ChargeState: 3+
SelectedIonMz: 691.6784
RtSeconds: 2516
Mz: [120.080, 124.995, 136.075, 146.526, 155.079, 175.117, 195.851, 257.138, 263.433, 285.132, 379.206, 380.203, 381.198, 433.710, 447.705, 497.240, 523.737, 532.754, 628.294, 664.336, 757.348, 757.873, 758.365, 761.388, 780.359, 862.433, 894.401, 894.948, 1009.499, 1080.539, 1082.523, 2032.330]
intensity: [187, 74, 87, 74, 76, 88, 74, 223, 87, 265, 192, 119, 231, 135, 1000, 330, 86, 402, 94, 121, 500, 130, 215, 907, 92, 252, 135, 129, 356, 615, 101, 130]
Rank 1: HFLETEHVAFTPGLDFGR
Chance of being right: 99%
Modifications: none
Formula: C96H137N25O27
Theoretical neutral mass: 2072.0116 Da
Bond coverage: 11 of 17
Peak labels:
y1 175.117
y3 379.206
y6 664.336
y7 761.388
y7^2 381.198
y8 862.433
y9 1009.499
y10 1080.539
y16^2 894.948
b2 285.132
b5 628.294
b6 757.348
b7 894.401
b7^2 447.705
b8^2 497.240
b9^2 532.754
b3-H2O 380.203
a2 257.138
int(PG) 155.079
F immonium 120.080

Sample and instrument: Peptides were generated by digestion with trypsin. Recorded with HCD fragmentation (instrument: Orbitrap Exploris 480).